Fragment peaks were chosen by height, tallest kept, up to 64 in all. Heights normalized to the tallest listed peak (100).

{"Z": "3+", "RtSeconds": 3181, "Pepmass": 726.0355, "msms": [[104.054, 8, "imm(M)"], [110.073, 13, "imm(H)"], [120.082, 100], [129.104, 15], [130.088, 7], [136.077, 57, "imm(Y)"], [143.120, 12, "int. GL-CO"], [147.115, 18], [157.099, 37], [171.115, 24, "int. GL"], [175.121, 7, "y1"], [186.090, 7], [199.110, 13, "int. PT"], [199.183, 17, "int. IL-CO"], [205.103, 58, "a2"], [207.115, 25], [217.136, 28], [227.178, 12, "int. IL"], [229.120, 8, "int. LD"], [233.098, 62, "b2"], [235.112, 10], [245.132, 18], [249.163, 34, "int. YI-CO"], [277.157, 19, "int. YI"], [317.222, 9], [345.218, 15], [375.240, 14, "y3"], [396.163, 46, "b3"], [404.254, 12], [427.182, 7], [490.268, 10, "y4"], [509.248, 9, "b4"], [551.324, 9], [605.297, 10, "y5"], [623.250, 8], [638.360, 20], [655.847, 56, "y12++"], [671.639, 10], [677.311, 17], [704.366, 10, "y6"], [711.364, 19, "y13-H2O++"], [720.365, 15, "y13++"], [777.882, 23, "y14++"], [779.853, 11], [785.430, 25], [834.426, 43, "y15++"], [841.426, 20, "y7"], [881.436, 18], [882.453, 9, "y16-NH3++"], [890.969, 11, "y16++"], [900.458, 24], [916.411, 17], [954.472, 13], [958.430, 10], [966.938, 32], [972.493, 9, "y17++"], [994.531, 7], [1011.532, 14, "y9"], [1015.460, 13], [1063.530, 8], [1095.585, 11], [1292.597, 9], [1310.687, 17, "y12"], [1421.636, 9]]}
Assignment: TMYILDEPTTGLHVDDISR
Estimated probability: 99%
Mods: none; Elemental formula: C94H150N24O33S; Theoretical neutral mass: 2175.0518 Da; Error: +15.1 ppm; Residues the ladder does not order: T1-M2, P8-T10, G11-L12, I17-S18
Probably co-isolated: FPTAMAHEDNYDFSFSGLK, charge 3, m/z 726.34; its peaks: 147.115: y1, 245.132: b2, 317.222: y3, 404.254: y4, 551.324: y5, 638.360: y6, 785.430: y7, 900.458: y8, 1292.597: y11, 1421.636: y12

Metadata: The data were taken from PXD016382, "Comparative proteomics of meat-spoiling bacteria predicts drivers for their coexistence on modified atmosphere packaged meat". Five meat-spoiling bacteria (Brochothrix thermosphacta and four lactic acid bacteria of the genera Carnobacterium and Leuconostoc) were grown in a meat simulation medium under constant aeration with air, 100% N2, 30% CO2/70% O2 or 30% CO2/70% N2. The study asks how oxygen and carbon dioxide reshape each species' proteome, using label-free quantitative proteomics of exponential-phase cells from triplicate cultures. The protease used was trypsin. Acquired on Q Exactive HF-X with HCD.